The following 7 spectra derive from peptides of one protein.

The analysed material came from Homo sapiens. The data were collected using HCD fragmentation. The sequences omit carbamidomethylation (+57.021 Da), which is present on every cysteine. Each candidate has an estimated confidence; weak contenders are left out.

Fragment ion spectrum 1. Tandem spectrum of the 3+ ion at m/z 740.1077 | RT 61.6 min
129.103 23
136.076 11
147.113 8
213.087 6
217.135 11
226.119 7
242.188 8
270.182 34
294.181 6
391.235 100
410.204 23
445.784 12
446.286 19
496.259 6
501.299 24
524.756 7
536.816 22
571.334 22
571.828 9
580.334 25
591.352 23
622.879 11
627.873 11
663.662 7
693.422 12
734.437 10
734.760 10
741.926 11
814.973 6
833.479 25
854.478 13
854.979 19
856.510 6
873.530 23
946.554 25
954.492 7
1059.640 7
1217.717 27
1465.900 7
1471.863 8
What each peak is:
391.235 → y3
270.182 → b3
1217.717 → y11
580.334 → b11²⁺
946.554 → y8
833.479 → y7
501.299 → b9²⁺
591.352 → y5
873.530 → b8
129.103 → y1-H2O
536.816 → b10²⁺
571.334 → b11-H2O²⁺
854.979 → y15²⁺+i
854.478 → y15²⁺
693.422 → b13²⁺
627.873 → b12-H2O²⁺
741.926 → y13²⁺
734.437 → p-NH3³⁺
242.188 → a3
147.113 → y1
1059.640 → y9
226.119 → internal PQ
856.510 → b8-NH3
294.181 → y2
Best hit: LGVLKPQHQASIILETVPFK (confident)

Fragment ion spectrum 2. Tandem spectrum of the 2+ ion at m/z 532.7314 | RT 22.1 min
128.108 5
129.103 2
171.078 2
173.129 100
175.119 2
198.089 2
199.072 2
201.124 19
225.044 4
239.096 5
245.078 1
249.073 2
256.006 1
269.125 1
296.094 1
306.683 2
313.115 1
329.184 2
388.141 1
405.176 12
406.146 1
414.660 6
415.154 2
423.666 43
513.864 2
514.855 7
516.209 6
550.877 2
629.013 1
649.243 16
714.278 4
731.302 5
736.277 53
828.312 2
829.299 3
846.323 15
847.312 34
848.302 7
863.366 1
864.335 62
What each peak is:
173.129 → a2
864.335 → y7
736.277 → y6
423.666 → y7-H2O²⁺
847.312 → y7-NH3
201.124 → b2
649.243 → y5
846.323 → y7-H2O
405.176 → y3
516.209 → y4-H2O
329.184 → b3
249.073 → y2
245.078 → internal DE
Best hit: SIQSDERDD (confident)

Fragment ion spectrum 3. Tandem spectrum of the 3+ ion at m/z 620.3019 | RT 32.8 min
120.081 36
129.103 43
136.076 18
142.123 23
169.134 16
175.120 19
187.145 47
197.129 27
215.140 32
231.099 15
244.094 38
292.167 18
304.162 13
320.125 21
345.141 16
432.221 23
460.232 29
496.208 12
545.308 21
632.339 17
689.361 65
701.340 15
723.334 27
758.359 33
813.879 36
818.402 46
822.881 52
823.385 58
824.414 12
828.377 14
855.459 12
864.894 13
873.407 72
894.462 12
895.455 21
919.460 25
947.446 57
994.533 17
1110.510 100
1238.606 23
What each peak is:
1110.510 → y9
873.407 → y14²⁺
689.361 → y6
823.385 → y13²⁺+i
947.446 → y8
822.881 → y13²⁺
187.145 → a2
818.402 → y7
244.094 → internal EN
813.879 → y13-H2O²⁺
758.359 → y12²⁺
215.140 → b2
197.129 → b2-H2O
432.221 → y3
1238.606 → y10
545.308 → y4
175.120 → y1
136.076 → Y immonium
292.167 → internal YK
632.339 → y5
345.141 → internal TEN
231.099 → internal TE
701.340 → y11²⁺
304.162 → y2
864.894 → y14-NH3²⁺
Best hit: ITENYKYEEGSLQER (confident)

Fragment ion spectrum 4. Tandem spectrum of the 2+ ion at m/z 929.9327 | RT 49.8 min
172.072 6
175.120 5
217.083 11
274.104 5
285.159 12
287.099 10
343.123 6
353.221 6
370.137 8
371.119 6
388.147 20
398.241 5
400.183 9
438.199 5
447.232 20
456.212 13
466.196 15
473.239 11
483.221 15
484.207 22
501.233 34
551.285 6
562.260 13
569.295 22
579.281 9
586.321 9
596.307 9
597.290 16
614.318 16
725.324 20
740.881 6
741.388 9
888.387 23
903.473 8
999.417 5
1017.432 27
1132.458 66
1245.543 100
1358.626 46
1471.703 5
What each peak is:
1245.543 → y10
1132.458 → y9
1358.626 → y11
501.233 → b5
1017.432 → y8
888.387 → y7
484.207 → b5-NH3
388.147 → b4
725.324 → y6
447.232 → y4
614.318 → b6
597.290 → b6-NH3
483.221 → b5-H2O
562.260 → y5
285.159 → internal GNL
217.083 → b2
473.239 → a5
287.099 → internal DGN
586.321 → a6
400.183 → internal DGNL
596.307 → b6-H2O
370.137 → b4-H2O
371.119 → b4-NH3
172.072 → internal GN
999.417 → y8-H2O
175.120 → y1
274.104 → b3
1471.703 → y12
398.241 → internal GNLI
Best hit: TDGNLIIDEYYDNTGR (confident)

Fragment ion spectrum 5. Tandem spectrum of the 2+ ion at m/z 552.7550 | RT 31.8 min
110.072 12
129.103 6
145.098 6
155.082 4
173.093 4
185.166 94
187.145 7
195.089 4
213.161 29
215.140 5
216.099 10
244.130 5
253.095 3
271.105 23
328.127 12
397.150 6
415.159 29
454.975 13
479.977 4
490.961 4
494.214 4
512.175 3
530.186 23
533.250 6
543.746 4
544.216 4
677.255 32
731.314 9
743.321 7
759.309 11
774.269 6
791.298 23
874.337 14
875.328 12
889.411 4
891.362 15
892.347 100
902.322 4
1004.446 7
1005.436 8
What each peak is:
892.347 → y8
185.166 → a2
677.255 → y6
213.161 → b2
415.159 → y4
530.186 → y5
271.105 → y2
791.298 → y7
874.337 → y8-H2O
328.127 → y3
110.072 → H immonium
875.328 → y8-NH3
216.099 → internal TN
1005.436 → y9
187.145 → internal IT-CO
397.150 → y4-H2O
774.269 → y7-NH3
215.140 → internal IT
494.214 → y9-H2O²⁺
195.089 → internal GH
543.746 → p-H2O²⁺
512.175 → y5-H2O
253.095 → y2-H2O
Best hit: VITNFDSGHD (confident)

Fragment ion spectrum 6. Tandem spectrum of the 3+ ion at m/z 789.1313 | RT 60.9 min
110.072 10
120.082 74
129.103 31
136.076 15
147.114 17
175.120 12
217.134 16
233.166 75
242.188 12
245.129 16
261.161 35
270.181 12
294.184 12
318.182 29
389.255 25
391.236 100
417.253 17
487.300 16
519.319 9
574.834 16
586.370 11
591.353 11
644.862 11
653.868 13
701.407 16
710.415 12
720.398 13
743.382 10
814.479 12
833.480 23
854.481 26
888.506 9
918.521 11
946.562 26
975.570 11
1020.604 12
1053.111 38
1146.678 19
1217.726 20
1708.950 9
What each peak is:
391.236 → y3
233.166 → a2
120.082 → F immonium
1053.111 → y19²⁺
261.161 → b2
129.103 → y1-H2O
318.182 → b3
854.481 → y15²⁺
946.562 → y8
389.255 → a4
833.480 → y7
1217.726 → y11
1146.678 → y10
147.114 → y1
417.253 → b4
245.129 → internal PF
701.407 → b13-H2O²⁺
574.834 → b10²⁺
217.134 → internal PF-CO
653.868 → b12²⁺
720.398 → y6
242.188 → internal LK
710.415 → b13²⁺
1020.604 → b9
270.181 → internal LGV
294.184 → y2
814.479 → b15-H2O²⁺
591.353 → y5
918.521 → y16²⁺
644.862 → b12-H2O²⁺
110.072 → H immonium
Best hit: FLGVLKPQHQASIILETVPFK (confident)

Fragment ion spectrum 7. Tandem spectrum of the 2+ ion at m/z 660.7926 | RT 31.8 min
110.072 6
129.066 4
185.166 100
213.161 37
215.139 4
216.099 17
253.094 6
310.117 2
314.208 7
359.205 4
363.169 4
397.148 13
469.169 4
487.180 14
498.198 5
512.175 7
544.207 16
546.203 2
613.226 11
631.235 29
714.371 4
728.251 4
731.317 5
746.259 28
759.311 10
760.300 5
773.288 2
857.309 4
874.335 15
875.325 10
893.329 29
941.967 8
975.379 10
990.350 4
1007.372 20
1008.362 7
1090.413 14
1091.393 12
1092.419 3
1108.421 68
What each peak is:
185.166 → a2
1108.421 → y10
213.161 → b2
893.329 → y8
631.235 → y6
746.259 → y7
1007.372 → y9
216.099 → internal TN
544.207 → y5
487.180 → y4
1090.413 → y10-H2O
397.148 → internal DSGH
1091.393 → y10-NH3
613.226 → y6-H2O
875.325 → y8-H2O
314.208 → b3
253.094 → internal HD
110.072 → H immonium
990.350 → y9-NH3
215.139 → internal IT
728.251 → y7-H2O
469.169 → y4-H2O
363.169 → internal TNF
310.117 → internal GHD
546.203 → y10-NH3²⁺
Best hit: VITNFDSGHDTD (confident)

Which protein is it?
Protein-glutamine gamma-glutamyltransferase 5 (TGM5, O43548).

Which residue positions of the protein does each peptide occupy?
VITNFDSGHD (298-307), VITNFDSGHDTD (298-309), TDGNLIIDEYYDNTGR (308-323), SIQSDERDD (431-439), ITENYKYEEGSLQER (440-454), FLGVLKPQHQASIILETVPFK (670-690), LGVLKPQHQASIILETVPFK (671-690).

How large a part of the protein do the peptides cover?
That is 71 of 720 residues, so 10%.